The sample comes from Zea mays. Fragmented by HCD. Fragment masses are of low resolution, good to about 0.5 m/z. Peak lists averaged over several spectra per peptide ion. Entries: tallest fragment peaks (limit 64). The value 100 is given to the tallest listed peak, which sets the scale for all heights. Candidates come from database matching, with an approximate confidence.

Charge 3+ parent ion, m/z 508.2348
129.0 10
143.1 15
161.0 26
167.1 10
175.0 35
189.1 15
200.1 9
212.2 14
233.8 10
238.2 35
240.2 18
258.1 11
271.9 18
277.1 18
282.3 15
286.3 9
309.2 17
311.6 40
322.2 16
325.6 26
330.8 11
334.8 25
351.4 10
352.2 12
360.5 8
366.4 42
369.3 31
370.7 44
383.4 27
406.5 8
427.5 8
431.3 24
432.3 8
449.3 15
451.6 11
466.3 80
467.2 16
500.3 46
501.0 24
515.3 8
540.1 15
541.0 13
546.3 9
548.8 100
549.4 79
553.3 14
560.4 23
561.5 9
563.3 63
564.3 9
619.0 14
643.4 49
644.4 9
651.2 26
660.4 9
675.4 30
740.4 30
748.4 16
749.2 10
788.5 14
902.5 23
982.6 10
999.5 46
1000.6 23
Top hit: TSS[+79.9663]APPNLDEQKR
Est. probability: 95%
Modifications: phosphorylation on S3
Molecular formula: C59H100N19O26P
Monoisotopic mass: 1521.6825 Da
Bonds covered: 9 of 12
Matched peaks:
548.8 y9++
999.5 y8
500.3 y8++
366.4 y9+++
175.0 y1
675.4 y5
431.3 y3
1000.6 y8 13C
560.4 y4
902.5 y7
189.1 b2
619.0 y11-H3PO4++
788.5 y6
561.5 y4 13C
432.3 y3 13C